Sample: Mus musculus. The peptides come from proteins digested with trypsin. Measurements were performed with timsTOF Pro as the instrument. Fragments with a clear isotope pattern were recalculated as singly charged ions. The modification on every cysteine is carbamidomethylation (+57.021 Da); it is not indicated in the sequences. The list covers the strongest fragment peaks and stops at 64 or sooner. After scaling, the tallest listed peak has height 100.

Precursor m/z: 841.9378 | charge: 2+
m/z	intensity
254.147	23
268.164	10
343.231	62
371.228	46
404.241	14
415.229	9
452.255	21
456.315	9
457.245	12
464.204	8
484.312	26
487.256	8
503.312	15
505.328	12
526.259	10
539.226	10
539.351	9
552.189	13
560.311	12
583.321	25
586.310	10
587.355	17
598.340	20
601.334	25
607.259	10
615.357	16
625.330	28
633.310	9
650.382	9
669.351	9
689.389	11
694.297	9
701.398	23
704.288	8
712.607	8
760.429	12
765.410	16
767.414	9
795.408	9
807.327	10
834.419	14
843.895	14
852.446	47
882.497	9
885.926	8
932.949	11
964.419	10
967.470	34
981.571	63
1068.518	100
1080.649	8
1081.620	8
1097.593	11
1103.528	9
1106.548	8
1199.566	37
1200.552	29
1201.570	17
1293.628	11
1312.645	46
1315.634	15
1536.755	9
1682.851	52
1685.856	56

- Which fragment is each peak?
  503.312 y5; 650.382 y6 +F; 765.410 y7 +D; 852.446 y8 +S; 967.470 y9 +D; 1068.518 y10 +T; 1199.566 y11 +M; 1312.645 y12 +L; 371.228 b4; 484.312 b5 +L; 615.357 b6 +M; 1536.755 b15; 254.147 b3-H2O; 343.231 a4; 456.315 a5; 587.355 a6; 1682.851 p

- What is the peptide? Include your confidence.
  * ITGVLMTDSDFVSAVK [99%]

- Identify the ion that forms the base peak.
  The peak at m/z 1068.518 comes from y10, that is, the last 10 residues (TDSDFVSAVK), charge 1+.

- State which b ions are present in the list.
  b4, b5, b6 and b15.

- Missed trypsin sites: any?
  Missed sites: 0.